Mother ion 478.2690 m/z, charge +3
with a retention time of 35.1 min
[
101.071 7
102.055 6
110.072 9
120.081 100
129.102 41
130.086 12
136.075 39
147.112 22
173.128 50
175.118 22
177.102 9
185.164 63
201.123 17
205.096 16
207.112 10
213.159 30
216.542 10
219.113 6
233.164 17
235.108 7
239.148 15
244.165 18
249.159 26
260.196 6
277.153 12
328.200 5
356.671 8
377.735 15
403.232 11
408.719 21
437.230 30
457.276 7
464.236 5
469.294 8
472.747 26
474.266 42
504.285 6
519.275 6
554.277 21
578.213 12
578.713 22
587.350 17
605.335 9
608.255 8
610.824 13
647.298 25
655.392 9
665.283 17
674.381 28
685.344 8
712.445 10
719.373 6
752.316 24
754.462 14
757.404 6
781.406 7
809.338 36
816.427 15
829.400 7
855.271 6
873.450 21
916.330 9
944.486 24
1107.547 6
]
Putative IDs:
- LVIYAGPNTNSRK - 0.99
Calculated monoisotopic mass: 1431.7834 Da
Intensity explained: 36%
Bonds covered: 9 of 12
Taxon: Mus musculus
Observed mass: 1431.785 Da
Residues whose order the peaks leave open: L1-V2, N10-R12
Marked peaks: y1-18 = 129.102, y1-17 = 130.086, immonium Y = 136.075, y1 = 147.112, a2 = 185.164, b2 = 213.159, y7^2+ = 408.719, y8^2+ = 437.230, y9-17^2+ = 464.236, y9^2+ = 472.747, y4 = 504.285, y10^2+ = 554.277, y5 = 605.335, y11^2+ = 610.824, y6 = 719.373, y7 = 816.427, y8 = 873.450, y9 = 944.486, y10 = 1107.547

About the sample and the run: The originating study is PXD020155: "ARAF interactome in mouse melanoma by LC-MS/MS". Sample origin: Mus musculus. Sample conditions: strain: NRAS-mutated mouse melanoma cells; material: cultured melanoma cells; medium: HAM F-12 with 10% fetal bovine serum; extract: anti-ARAF immunoprecipitation, on-bead tryptic digest. Proteins were digested with trypsin. Instrument: Q Exactive HF-X; fragmentation: HCD.